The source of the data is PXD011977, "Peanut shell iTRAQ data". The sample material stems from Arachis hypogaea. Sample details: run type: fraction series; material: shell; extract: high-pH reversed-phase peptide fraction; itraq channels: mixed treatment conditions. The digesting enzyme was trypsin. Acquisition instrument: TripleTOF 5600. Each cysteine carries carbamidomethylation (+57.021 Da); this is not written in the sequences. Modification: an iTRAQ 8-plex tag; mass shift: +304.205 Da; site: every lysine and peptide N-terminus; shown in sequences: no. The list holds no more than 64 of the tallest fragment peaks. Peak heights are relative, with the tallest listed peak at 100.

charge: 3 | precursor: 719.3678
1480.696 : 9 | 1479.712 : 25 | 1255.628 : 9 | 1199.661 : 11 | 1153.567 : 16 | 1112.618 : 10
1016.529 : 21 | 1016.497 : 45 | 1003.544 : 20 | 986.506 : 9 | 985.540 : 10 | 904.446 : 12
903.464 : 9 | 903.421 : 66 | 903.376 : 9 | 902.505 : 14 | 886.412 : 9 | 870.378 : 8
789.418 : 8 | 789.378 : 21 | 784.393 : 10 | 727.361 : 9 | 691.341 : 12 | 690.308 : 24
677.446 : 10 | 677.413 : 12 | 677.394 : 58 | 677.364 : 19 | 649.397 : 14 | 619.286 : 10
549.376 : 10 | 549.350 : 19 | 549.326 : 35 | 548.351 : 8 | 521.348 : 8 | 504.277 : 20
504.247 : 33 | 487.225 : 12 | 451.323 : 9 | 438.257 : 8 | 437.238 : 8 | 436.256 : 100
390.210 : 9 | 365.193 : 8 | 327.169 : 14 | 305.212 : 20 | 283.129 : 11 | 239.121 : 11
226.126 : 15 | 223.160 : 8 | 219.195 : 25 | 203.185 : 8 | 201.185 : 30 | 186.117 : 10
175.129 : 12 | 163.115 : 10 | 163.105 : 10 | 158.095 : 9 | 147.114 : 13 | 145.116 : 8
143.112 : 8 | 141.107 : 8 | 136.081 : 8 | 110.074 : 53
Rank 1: MIQPQTHLNVADNSGAR (very high)
Calculated monoisotopic mass: 2155.1111 Da | Precursor mass error: -13.7 ppm | Matched intensity: 57% | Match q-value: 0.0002
Labelled peaks: 390.210 [y4] | 504.247 [y5 +N] | 619.286 [y6 +D] | 690.308 [y7 +A] | 789.378 [y8 +V] | 903.421 [y9 +N] | 1016.497 [y10 +L] | 1153.567 [y11 +H] | 1479.712 [y14 +PQT] | 436.256 [b1 +M] | 549.326 [b2 +I] | 677.394 [b3 +Q] | 902.505 [b5 +PQ] | 1003.544 [b6 +T] | 158.095 [y1-NH3] | 487.225 [y5-NH3] | 886.412 [y9-NH3] | 985.540 [b6-H2O] | 986.506 [b6-NH3] | 521.348 [a2] | 649.397 [a3] | 365.193 [int HLN] | 110.074 [imm(H)] | 305.212 [intact tag]